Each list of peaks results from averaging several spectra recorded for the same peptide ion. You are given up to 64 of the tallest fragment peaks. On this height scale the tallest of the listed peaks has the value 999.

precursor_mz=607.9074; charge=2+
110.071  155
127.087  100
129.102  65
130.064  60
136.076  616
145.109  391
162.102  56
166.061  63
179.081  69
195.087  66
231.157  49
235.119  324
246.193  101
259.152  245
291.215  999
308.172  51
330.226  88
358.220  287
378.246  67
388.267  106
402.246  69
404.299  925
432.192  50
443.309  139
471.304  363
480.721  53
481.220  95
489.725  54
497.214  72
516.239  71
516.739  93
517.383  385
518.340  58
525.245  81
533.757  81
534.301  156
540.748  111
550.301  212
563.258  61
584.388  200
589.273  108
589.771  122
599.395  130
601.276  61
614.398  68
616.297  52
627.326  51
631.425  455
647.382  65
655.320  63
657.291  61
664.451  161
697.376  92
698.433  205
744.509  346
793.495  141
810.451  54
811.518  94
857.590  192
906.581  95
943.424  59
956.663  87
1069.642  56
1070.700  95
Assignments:
- intact tag, 145.109
- a1, 231.157
- b1, 259.152
- y1, 291.215
- a2, 330.226
- b2, 358.220
- y2, 404.299
- a3, 443.309
- b3, 471.304
- y3, 517.383
- b4, 584.388
- p-NH3++, 599.395
- y4-NH3, 614.398
- y4, 631.425
- b5, 698.433
- y5, 744.509
- b6, 811.518
- y6, 857.590
- b7-H2O, 906.581
- y7, 956.663
Best candidate: (itraq4)-NVLLNILK(itraq4)
ID confidence: 0.99
Modifications: an iTRAQ 4-plex tag on the N-terminus and an iTRAQ 4-plex tag on K8
Chemical formula: C51[13C]6H103N13[15N]2O13
Calculated monoisotopic mass: 1213.8002 Da
Matched intensity: 56%

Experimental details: Sample organism: Plasmodium falciparum. How were the ions fragmented? By HCD.